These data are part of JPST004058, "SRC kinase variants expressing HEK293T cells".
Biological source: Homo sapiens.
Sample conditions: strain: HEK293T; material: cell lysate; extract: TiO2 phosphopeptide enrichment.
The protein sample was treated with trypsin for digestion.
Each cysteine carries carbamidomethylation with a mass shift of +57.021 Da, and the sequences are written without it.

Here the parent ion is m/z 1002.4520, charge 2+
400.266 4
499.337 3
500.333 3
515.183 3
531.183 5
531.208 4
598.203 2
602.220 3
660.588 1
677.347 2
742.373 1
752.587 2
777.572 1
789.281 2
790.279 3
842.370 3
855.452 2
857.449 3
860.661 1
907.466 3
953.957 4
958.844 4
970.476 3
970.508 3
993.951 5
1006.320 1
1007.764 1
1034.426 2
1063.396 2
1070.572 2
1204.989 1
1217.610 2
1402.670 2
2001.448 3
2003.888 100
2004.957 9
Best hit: [+42.0106]-MQNDAGEFVDLY[+79.9663]VPRK [0.90]
Chemical formula: C85H131N22O30PS
Mass error: +1.7 ppm
Backbone bonds with an ion: 7 of 15
Species: Homo sapiens
Residues whose order the peaks leave open: M1-D4, G6-V9, P14-K16
Peaks accounted for:
y3+: 400.266
y4+: 499.337
y5+: 742.373
y6+: 855.452
y7+: 970.476
y11+: 1402.670
b4+: 531.183
b5+: 602.220
b9+: 1034.426
precursor-NH3++: 993.951
precursor+: 2003.888